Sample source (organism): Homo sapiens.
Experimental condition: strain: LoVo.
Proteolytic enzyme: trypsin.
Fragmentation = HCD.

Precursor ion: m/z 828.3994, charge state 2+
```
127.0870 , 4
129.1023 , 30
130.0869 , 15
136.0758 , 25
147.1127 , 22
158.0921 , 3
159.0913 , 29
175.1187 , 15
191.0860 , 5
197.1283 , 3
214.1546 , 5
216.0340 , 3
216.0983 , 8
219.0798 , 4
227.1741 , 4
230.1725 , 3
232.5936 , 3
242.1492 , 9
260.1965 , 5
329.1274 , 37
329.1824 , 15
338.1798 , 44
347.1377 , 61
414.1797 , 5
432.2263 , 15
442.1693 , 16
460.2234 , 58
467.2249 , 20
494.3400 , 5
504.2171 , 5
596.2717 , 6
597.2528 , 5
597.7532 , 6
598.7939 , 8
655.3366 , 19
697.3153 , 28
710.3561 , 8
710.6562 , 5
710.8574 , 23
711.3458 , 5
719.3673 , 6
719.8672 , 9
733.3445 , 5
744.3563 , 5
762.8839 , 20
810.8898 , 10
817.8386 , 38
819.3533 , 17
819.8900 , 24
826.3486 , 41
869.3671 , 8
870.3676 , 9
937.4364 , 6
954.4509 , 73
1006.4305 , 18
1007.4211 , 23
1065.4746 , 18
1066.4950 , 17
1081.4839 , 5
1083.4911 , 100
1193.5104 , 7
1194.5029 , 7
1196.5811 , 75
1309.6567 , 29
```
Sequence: MSQLIEKETEEYR, probability 99%
Precursor error: -1.8 ppm
Matched intensity: 71%
Bonds covered: 12 of 12
Protein match: DDB1- and CUL4-associated factor 1 (DCAF1, Q9Y4B6)
Protein positions: 38-50
Species: Homo sapiens
Measured neutral mass: 1654.784 Da
Explained peaks: Imm-Y = 136.08 | y1-NH3+ = 158.09 | y1+ = 175.12 | a2+ = 191.09 | int QL-CO = 214.15 | int SQ = 216.10 | b2+ = 219.08 | int LI = 227.17 | int QL = 242.15 | b3-H2O+ = 329.13 | int SQL = 329.18 | y2+ = 338.18 | b3+ = 347.14 | a4+ = 432.23 | b4+ = 460.22 | y3+ = 467.22 | y4+ = 596.27 | y9++ = 598.79 | y10++ = 655.34 | y5+ = 697.32 | y11-H2O++ = 710.36 | y11-NH3++ = 710.86 | y11++ = 719.37 | y11++ isotope = 719.87 | y12++ = 762.88 | prec-NH3++ = 819.89 | y6+ = 826.35 | y7-NH3+ = 937.44 | y7+ = 954.45 | y8-H2O+ = 1065.47 | y8+ = 1083.49 | y9+ = 1196.58 | y10+ = 1309.66